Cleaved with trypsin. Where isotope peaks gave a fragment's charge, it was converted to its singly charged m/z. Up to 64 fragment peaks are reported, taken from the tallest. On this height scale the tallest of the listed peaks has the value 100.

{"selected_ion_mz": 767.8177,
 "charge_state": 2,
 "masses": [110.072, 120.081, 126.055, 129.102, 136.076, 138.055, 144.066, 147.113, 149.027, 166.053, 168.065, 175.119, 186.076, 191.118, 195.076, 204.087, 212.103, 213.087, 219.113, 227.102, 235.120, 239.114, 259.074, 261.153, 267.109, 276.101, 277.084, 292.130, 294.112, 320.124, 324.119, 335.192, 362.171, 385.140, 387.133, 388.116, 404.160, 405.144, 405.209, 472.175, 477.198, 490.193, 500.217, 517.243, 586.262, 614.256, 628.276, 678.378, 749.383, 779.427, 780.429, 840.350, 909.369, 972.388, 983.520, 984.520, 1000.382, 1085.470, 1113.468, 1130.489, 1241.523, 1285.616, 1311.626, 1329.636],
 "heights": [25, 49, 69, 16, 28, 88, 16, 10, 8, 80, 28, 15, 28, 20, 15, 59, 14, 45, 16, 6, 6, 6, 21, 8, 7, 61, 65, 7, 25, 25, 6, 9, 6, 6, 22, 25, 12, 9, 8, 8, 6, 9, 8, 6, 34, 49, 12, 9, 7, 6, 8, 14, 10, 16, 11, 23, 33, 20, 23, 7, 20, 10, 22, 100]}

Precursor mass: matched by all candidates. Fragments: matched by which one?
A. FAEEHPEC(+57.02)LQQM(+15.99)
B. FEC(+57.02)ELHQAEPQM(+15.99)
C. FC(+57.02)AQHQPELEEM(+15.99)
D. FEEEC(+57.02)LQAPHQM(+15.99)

Which one? A, FAEEHPEC(+57.02)LQQM(+15.99). The counts of b and y ions that match are 9 for A, 3 for B, 1 for C and 3 for D.

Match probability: 99%
Ion assignments:
| m/z | ion |
|---|---|
| 166.053 | y1 |
| 294.112 | y2 |
| 219.113 | b2 |
| 477.198 | b4 |
| 614.256 | b5 |
| 840.350 | b7 |
| 1000.382 | b8 |
| 1113.468 | b9 |
| 1241.523 | b10 |
| 276.101 | y2-18 |
| 277.084 | y2-17 |
| 404.160 | y3-18 |
| 405.144 | y3-17 |
| 517.243 | y4-18 |
| 191.118 | a2 |
| 586.262 | a5 |
| 972.388 | a8 |
| 1085.470 | a9 |
| 387.133 | internal-PEC(+57.02) |
| 500.217 | internal-PEC(+57.02)L |
| 628.276 | internal-PEC(+57.02)LQ |
| 110.072 | imm(H) |
| 120.081 | imm(F) |